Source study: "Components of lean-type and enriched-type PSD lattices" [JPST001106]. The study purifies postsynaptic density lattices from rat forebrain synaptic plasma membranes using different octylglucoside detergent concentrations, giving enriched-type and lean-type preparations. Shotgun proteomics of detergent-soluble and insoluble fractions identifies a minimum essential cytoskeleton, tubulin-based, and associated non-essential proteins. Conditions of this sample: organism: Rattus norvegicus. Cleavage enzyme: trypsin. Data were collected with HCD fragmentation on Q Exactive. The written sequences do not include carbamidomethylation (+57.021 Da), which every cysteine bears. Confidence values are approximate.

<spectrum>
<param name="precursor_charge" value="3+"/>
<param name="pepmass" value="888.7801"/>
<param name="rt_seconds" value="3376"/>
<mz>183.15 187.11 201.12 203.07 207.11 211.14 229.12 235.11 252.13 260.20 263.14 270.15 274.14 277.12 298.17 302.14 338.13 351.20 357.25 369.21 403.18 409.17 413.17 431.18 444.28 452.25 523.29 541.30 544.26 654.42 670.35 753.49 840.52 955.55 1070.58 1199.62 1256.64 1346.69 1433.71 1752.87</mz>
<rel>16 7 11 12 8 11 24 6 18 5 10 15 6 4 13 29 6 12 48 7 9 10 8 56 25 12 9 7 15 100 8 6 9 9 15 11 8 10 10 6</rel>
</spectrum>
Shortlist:
1. SDVEIPATVTAFSFEDDSVPLSPLK (near certain, 99%)
Mods: none; Calculated monoisotopic mass: 2663.3218 Da; Precursor neutral mass: 2663.318 Da; Residues whose order the peaks leave open: S1-D2, P6-V9, T10-F12, P20-L21, L24-K25
Assigned peaks:
- 183.15: int IP-CO
- 187.11: int SV
- 201.12: int TV
- 203.07: b2
- 207.11: int FS-CO
- 211.14: int IP
- 229.12: int VE
- 235.11: int FS
- 252.13: int PAT-H2O
- 260.20: y2
- 270.15: int PAT
- 274.14: a3
- 277.12: int FE
- 298.17: int PLS
- 302.14: b3
- 357.25: y3
- 369.21: int PATV
- 403.18: a4
- 413.17: b4-H2O
- 431.18: b4
- 444.28: y4
- 541.30: int PATVTA
- 544.26: b5
- 654.42: y6
- 753.49: y7
- 840.52: y8
- 955.55: y9
- 1070.58: y10
- 1199.62: y11
- 1346.69: y12
- 1433.71: y13
- 1752.87: y16